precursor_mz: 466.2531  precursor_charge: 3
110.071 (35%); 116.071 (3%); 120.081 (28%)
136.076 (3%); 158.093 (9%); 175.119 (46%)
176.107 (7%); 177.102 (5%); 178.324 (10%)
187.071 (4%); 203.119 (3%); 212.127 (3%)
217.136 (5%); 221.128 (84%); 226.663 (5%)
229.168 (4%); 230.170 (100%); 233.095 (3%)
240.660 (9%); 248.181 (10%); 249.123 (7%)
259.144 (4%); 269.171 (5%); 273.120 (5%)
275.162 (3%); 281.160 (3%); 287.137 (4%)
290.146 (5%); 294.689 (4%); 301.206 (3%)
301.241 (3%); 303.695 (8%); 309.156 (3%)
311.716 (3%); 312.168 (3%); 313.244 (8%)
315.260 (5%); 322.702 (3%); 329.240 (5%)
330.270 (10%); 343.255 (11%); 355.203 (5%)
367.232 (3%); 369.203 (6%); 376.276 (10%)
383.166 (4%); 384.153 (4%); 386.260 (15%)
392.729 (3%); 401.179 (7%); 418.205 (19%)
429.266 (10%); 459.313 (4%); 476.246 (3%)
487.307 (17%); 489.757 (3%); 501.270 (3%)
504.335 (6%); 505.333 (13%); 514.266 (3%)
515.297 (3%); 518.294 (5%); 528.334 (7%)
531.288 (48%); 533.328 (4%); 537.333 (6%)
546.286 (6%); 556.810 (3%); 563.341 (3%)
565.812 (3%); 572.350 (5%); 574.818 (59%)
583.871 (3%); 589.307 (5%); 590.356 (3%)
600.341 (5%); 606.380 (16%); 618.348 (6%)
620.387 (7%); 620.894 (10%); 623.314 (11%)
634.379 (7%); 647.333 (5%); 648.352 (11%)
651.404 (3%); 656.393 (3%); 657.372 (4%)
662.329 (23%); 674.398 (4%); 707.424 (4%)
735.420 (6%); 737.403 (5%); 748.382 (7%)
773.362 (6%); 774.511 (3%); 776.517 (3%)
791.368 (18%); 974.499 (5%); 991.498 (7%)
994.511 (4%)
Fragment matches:
whole tag 230.170
a2+ 221.128
y7++ 574.818
y4+ 531.288
y1+ 175.119
immonium F 120.081
y5+ 662.329
y3+ 418.205
y6+ 791.368
internal-K[+229.1629]E 487.307
b3+ 606.380
internal-FK[+229.1629] 505.333
y8++ 648.352
y1-NH3+ 158.093
b3++ 303.695
y3-NH3+ 401.179
internal-FK[+229.1629]E 634.379
b2+ 249.123
b4+ 735.420
y6-H2O+ 773.362
internal-K[+229.1629]EM 618.348
internal-K[+229.1629]EM-H2O 600.341
y2-NH3+ 273.120
y2+ 290.146
b3-H2O++ 294.689
a4+ 707.424
internal-K[+229.1629]E-CO 459.313
y4-NH3+ 514.266
y7-H2O++ 565.812
Shortlist:
* TFK[+229.1629]EMLQDR, probability 0.99
Chemical formula: C58[13C]4H102N15[15N]O18S; Backbone bonds with an ion: 8 of 8; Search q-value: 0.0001; Organism: Homo sapiens

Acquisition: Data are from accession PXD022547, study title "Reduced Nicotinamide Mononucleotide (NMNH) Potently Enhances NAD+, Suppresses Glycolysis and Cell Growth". The sample is from Homo sapiens. Recorded for this sample: material: cultured cells. The enzyme used for digestion was trypsin. Fragmentation by HCD; spectra measured on Orbitrap Fusion Lumos.